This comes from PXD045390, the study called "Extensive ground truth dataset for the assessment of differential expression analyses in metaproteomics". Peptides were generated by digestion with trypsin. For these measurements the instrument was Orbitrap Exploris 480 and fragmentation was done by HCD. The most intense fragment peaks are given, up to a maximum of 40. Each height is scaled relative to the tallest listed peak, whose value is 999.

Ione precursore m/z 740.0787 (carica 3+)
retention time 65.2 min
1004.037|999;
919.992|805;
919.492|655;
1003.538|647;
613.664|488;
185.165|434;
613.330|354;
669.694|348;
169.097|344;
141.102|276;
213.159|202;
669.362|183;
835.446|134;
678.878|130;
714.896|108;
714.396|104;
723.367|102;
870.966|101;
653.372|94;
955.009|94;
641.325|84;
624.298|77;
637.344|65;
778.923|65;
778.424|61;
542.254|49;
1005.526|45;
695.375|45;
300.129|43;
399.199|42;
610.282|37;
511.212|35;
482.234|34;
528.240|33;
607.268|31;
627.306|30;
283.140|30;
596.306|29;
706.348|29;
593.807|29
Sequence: IVPAPANQAPRPGAPQPGNLPR
Estimated confidence: fairly confident, 90%
Modifications: none | Molecular formula: C98H160N32O27 | Calculated mass: 2217.2131 Da | Error: +0.5 ppm | Share of listed intensity explained: 70% | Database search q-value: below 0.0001
Ion assignments: 185.165 -> a2 | 213.159 -> b2 | 283.140 -> int PAN | 482.234 -> int PANQA | 653.372 -> y6 | 669.362 -> y20+++ | 669.694 -> y20+++ isotope | 678.878 -> y13++ | 714.396 -> y14++ | 714.896 -> y14++ isotope | 778.424 -> y15++ | 778.923 -> y15++ isotope | 835.446 -> y16++ | 870.966 -> y17++ | 919.492 -> y18++ | 919.992 -> y18++ isotope | 955.009 -> y19++ | 1003.538 -> y20++ | 1004.037 -> y20++ isotope